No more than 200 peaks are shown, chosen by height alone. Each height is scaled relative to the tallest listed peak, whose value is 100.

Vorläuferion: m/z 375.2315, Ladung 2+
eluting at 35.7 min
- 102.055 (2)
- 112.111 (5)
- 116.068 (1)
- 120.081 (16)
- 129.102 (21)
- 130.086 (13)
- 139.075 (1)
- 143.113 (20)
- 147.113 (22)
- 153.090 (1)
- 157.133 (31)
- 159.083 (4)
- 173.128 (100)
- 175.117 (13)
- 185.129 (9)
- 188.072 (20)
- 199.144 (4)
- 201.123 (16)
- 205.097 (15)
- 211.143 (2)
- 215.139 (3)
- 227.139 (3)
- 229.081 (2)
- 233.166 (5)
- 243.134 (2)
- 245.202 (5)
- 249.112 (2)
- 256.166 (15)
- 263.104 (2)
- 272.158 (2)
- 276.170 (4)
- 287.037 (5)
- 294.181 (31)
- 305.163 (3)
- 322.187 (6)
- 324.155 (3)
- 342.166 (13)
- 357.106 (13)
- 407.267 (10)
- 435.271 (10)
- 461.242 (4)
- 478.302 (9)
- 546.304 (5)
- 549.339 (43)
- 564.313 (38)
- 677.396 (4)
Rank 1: SLAAIFK
Confidence in the match: 99%
Precursor error: +0.2 ppm
Matched intensity: 61%
Order taken from the database: S1-L2
Peak assignments:
- a2, 173.128
- y5, 549.339
- y2, 294.181
- int LA-CO, 157.133
- y1, 147.113
- y1-H2O, 129.102
- immonium F, 120.081
- b2, 201.123
- int LAA, 256.166
- y1-NH3, 130.086
- y3, 407.267
- int LA, 185.129
- y4, 478.302
- y2-H2O, 276.170
- b3, 272.158

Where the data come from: Proteins were subjected to digestion with trypsin.